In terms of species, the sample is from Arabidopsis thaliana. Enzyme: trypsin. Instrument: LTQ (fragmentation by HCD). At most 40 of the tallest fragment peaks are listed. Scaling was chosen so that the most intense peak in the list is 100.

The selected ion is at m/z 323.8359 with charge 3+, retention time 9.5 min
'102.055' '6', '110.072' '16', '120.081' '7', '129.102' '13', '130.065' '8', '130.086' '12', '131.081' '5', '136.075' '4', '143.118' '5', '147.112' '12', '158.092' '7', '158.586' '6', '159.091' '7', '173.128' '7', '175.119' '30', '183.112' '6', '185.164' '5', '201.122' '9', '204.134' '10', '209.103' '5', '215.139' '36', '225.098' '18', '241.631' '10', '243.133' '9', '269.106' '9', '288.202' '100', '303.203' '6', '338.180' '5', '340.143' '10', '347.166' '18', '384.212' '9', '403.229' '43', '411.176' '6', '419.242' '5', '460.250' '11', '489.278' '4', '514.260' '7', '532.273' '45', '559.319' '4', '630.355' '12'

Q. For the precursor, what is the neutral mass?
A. Result 968.486 Da; calc: (m/z − 1.00728) × 3.

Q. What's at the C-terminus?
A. The residue is arginine (R).

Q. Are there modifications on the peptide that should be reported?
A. Yes, this peptide has carbamidomethylation on D7.

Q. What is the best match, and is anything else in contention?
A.
#1 AMHAVID(cam)R, high, 90%

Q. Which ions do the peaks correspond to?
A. 110.07 H immonium, 158.09 y_1-NH3, 175.12 y_1, 340.14 b_3, 347.17 y_2, 384.21 y_6++, 411.18 b_4, 460.25 y_3, 559.32 y_4, 630.36 y_5

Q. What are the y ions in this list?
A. y1, y2, y3, y4, y5 and y6.

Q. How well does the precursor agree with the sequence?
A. The mass error is -0.3 ppm, as the calculated m/z is 323.8360.

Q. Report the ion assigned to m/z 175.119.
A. For m/z 175.119, the assignment is y_1: the last residue (R), charge 1+.